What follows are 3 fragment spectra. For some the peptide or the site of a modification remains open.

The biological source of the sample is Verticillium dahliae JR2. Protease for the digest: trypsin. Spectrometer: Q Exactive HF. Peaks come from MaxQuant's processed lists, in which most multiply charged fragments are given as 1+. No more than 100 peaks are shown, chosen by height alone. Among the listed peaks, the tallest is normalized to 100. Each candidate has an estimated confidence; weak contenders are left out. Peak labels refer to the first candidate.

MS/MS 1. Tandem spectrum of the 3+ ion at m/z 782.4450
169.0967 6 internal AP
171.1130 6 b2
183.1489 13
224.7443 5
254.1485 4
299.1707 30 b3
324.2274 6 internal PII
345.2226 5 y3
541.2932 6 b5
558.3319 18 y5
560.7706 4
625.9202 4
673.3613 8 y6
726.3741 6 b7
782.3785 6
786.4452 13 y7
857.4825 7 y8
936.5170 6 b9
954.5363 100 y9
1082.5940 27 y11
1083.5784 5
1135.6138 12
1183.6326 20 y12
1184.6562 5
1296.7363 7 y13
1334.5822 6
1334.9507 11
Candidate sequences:
#1 AVQIEGQPIILTGAPALN(deam)NVLGR [0.95]
Calculated mass: 2344.3114 Da; Precursor mass error: +0.7 ppm

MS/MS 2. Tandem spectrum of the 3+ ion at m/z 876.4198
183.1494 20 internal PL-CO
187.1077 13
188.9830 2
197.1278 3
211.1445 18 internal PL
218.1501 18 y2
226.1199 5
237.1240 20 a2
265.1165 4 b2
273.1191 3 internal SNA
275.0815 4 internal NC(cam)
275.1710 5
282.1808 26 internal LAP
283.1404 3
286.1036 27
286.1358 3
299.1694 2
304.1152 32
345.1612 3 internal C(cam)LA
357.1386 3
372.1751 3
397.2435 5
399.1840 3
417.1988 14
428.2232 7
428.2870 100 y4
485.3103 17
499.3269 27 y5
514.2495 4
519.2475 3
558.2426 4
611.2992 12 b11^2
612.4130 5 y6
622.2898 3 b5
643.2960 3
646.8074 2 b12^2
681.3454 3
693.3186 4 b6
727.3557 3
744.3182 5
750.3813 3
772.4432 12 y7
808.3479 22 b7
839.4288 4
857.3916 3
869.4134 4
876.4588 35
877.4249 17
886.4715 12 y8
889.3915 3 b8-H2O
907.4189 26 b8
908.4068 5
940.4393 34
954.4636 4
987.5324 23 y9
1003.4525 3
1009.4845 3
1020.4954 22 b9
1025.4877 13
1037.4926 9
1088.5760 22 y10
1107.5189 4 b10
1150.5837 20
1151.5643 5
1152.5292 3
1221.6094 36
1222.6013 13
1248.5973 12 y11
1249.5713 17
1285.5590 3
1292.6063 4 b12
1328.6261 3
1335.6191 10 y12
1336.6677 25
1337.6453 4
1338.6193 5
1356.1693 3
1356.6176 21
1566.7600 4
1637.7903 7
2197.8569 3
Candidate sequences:
#1 TYDGK(cam)ADVISNASC(cam)TTNC(cam)LAPLAK [0.35]
#2 (cam)-TYDGKADVISNASC(cam)TTNC(cam)LAPLAK [0.20]
#3 TYD(cam)GKADVISNASC(cam)TTNC(cam)LAPLAK [0.20]
#4 other [0.25]
Same sequence; the site is what is uncertain.

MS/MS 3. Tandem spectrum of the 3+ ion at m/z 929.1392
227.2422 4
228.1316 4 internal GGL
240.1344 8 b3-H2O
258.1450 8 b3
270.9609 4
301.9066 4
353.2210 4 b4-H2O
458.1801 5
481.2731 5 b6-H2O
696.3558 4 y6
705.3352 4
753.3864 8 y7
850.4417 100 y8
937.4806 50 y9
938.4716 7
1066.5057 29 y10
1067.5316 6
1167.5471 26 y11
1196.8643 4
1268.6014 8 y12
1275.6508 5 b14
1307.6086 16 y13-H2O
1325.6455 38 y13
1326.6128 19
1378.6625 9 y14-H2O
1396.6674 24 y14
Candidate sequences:
#1 GLSLGASTVMMGGLLAGTTESPGTSFVSR with an M+1 precursor [0.90]
Calculated mass: 2783.3834 Da; From protein: Inosine-5'-monophosphate dehydrogenase (BJF96_g4353, A0A444S9X2); Position in protein: 388-416; Taxon: Verticillium dahliae